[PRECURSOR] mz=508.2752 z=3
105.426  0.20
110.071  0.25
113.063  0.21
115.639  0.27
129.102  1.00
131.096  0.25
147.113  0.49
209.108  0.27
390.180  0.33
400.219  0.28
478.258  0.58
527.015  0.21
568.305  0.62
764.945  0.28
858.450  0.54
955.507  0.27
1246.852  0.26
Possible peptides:
* KEAAPAPPVKEEEK (prob. 90%)
Mods: none; Elemental formula: C67H111N17O23; Calculated mass: 1521.8039 Da; Precursor mass error: -0.1 ppm; Explained intensity: 60%; Bonds covered: 4 of 13; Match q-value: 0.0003; Protein match: dihydrolipoyllysine-residue succinyltransferase (LOC112282336, A9T2C3); Position in protein: 171-184; Species: Physcomitrium patens; Measured neutral mass: 1521.804 Da; Residues whose order the peaks leave open: K1-A4, P5-A6, P8-E13
Peak annotations:
147.113: y1
858.450: y7
955.507: y8
478.258: y8++
400.219: b4
568.305: b6
129.102: y1-H2O

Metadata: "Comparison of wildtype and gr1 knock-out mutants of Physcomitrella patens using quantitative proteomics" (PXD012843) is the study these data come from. The sample is from Physcomitrium patens. Digest: trypsin. MS2 spectra: HCD, acquired on Q Exactive.